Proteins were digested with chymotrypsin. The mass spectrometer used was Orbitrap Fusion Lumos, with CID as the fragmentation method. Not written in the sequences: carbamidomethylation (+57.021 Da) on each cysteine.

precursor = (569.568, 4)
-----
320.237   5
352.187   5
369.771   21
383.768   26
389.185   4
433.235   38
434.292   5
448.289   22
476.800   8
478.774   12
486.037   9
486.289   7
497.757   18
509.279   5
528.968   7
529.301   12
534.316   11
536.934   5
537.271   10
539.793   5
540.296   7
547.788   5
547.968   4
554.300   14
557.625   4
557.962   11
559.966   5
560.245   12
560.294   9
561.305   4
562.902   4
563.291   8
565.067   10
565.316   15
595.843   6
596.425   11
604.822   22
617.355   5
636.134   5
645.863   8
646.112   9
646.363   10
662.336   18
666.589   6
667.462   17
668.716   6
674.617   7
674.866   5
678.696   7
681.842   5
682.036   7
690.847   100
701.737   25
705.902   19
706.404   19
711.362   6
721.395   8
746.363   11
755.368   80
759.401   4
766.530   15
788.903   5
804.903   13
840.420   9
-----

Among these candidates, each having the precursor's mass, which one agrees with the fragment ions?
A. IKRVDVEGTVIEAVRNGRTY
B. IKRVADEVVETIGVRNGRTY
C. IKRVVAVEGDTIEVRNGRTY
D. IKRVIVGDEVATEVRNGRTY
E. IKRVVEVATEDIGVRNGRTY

Candidate C. The matched b and y ions number 4 for A, 4 for B, 20 for C, 8 for D and 8 for E.

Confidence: 99%
Fragment matches: y12^2+ at 690.847, y13^2+ at 755.368, y7^2+ at 433.235, b7^2+ at 383.768, b8^2+ at 448.289, y10^2+ at 604.822, b13^2+ iso1 at 706.404, b13^2+ at 705.902, y8^2+ at 497.757, y11^2+ at 662.336, b6 at 667.462, parent-NH3^4+ at 565.316, b7 at 766.530, y9^2+ at 554.300, y14^2+ at 804.903, b10^2+ at 534.316, y13-H2O^2+ at 746.363, b5 at 596.425, parent-H2O^4+ at 565.067, y14^3+ iso1 at 537.271, y15^2+ at 840.420, b9^2+ at 476.800, y19^3+ at 721.395, y18^3+ at 678.696, y14^3+ at 536.934, y12-H2O^2+ at 681.842